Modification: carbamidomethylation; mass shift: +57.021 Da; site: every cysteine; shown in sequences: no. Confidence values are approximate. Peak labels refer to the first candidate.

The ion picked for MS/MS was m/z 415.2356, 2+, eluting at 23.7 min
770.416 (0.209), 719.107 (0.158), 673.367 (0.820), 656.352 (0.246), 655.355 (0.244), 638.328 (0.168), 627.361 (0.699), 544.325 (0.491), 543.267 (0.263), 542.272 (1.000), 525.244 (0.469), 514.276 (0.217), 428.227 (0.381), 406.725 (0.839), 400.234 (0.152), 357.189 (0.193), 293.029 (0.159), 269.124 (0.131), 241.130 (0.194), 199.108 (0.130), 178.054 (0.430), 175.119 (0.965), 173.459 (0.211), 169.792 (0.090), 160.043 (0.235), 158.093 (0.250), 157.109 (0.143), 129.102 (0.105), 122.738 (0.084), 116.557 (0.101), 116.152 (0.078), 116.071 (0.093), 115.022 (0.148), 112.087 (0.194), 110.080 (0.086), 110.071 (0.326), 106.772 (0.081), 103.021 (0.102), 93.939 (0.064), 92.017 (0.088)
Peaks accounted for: 175.119 is y_1 +R, 544.325 is y_5, 673.367 is y_6 +E, 357.189 is b_3 +REA, 428.227 is b_4 +A, 542.272 is b_5 +N, 655.355 is b_6 +L, 157.109 is y_1-H2O, 158.093 is y_1-NH3, 269.124 is b_2-NH3, 525.244 is b_5-NH3, 638.328 is b_6-NH3, 400.234 is a_4, 514.276 is a_5, 627.361 is a_6, 406.725 is p-NH3 2+, 112.087 is immonium R-NH3
Best hit: REAANLR
Confidence: firm
Modified residues: none; Monoisotopic mass: 828.4566 Da; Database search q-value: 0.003; Neutral mass: 828.457 Da; Order not shown by the fragments: none

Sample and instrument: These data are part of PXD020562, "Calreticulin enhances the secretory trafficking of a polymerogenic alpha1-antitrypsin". Species: Homo sapiens. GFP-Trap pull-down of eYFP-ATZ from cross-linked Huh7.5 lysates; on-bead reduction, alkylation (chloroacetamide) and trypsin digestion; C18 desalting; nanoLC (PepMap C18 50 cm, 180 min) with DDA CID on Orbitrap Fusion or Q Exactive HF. The protein sample was treated with trypsin for digestion. Which fragmentation method? HCD.